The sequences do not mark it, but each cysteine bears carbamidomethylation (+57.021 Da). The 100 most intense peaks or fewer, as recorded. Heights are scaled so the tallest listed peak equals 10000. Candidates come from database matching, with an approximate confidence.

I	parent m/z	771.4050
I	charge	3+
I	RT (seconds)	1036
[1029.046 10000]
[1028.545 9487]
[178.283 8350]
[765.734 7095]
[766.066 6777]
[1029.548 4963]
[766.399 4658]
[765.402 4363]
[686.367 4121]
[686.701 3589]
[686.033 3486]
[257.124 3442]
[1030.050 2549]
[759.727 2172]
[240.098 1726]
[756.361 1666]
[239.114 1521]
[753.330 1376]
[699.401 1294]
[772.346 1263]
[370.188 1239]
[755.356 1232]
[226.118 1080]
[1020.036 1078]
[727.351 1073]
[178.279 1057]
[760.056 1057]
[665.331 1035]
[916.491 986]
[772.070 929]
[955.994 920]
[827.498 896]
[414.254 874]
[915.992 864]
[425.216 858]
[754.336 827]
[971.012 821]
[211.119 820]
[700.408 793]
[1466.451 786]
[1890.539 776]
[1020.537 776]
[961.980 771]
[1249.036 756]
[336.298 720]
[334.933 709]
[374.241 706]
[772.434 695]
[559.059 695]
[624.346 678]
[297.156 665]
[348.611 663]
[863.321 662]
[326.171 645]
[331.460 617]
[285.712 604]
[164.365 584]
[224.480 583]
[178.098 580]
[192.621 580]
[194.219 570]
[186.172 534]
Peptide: QQPQAQKAQQSFDKPVEVQK
How sure: 90%
PTMs: none | Theoretical neutral mass: 2311.1921 Da | Mass error: +0.5 ppm | Backbone bonds with an ion: 5 of 19
Peak identities: QP internal 226.12, b2-H2O 239.11, b2-NH3 240.10, b2 257.12, PQA internal 297.16, PVE internal 326.17, y3 374.24, y7^2+ 414.25, QPQA internal 425.22, PQAQKA internal 624.35, y18^3+ 686.03, y18^3+ isotope 686.37, y18^3+ 2nd isotope 686.70, y6 699.40, y6 isotope 700.41, precursor-H2O^3+ 765.40, precursor-NH3^3+ 765.73, precursor-NH3^3+ isotope 766.07, precursor-NH3^3+ 2nd isotope 766.40, y7 827.50, y16^2+ 915.99, y16^2+ isotope 916.49, y17-H2O^2+ 971.01, y18-NH3^2+ 1020.04, y18-NH3^2+ isotope 1020.54, y18^2+ 1028.55, y18^2+ isotope 1029.05, y18^2+ 2nd isotope 1029.55, y18^2+ 3rd isotope 1030.05

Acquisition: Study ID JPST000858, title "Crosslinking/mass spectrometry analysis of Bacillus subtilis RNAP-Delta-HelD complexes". Crosslinking mass spectrometry was used to probe how binding of the delta subunit and HelD reshapes Bacillus subtilis RNA polymerase. RNAP purified from a helD/rpoE deletion strain was assembled alone, with delta, with HelD, or with both. Each complex was crosslinked with sulfo-SDA and analysed unfractionated and as size-exclusion fractions enriched for crosslinked peptides. Recorded for this sample: organism: Bacillus subtilis; material: purified RNA polymerase complex; genotype: RNAP from helD and rpoE (delta) deletion strain; treatment: none (RNAP alone); extract: SEC-enriched crosslinked peptides; fraction: SEC fraction 8. The protease here was trypsin. Instrument = Orbitrap Fusion Lumos.